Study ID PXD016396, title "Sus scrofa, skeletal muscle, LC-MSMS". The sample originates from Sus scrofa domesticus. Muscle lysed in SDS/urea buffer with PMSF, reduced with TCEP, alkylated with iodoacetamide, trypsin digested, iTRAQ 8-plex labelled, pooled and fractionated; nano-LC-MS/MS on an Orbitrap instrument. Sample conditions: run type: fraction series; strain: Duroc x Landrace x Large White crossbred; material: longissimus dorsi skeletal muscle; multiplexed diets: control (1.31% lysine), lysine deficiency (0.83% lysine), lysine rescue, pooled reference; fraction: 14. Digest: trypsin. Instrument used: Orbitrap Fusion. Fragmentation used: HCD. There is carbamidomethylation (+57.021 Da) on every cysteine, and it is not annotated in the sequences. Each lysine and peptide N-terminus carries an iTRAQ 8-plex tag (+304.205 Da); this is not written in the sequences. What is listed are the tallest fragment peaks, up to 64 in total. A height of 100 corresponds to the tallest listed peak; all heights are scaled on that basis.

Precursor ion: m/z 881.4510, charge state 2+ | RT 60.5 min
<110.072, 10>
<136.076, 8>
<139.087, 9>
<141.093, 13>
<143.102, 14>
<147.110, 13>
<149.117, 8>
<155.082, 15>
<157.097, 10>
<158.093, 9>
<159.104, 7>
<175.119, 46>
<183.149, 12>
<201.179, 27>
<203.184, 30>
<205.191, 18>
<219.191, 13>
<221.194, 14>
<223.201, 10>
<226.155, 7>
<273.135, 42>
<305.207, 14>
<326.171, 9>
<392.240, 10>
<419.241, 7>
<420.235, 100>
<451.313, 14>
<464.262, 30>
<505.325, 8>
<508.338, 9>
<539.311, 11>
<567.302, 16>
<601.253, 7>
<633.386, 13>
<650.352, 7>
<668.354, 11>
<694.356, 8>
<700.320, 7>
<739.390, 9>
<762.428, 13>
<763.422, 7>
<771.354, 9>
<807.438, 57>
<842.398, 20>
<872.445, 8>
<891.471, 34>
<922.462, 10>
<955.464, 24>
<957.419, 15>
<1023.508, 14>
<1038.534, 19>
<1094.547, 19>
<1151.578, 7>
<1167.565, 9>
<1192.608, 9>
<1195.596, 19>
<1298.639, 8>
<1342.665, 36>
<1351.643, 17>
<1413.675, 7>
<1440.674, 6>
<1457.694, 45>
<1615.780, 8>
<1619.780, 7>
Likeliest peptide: DFTATDLTEFAAR, probability 0.99
Modified residues: only the fixed ones
Molecular formula: C71[13C]7H120N19[15N]O26
Bond coverage: 9 of 12
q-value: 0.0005
From protein: Acetyl-CoA acyltransferase 2 (ACAA2, A0A8D0NUH5)
Location: 26-38
Measured neutral mass: 1760.887 Da
Residues the ladder does not order: T8-E9, F10-A12
Assignments: 158.09 y1-NH3, 175.12 y1, 392.24 a1, 420.24 b1, 464.26 y4, 539.31 a2, 567.30 b2, 650.35 b3-H2O, 668.35 b3, 694.36 y6, 739.39 b4, 807.44 y7, 872.45 parent-H2O^2, 922.46 y8, 955.46 b6, 1023.51 y9, 1094.55 y10, 1151.58 b8-H2O, 1195.60 y11, 1298.64 b9, 1342.67 y12
Likely co-fragmented peptide: SLQEEFPGVPSPLDAAVECHR, 3+, precursor 881.45. Ions: 505.33 b2, 601.25 y4, 633.39 b3, 700.32 y5, 762.43 b4, 771.35 y6, 842.40 y7, 891.47 b5, 957.42 y8, 1038.53 b6, 1192.61 b8, 1351.64 y12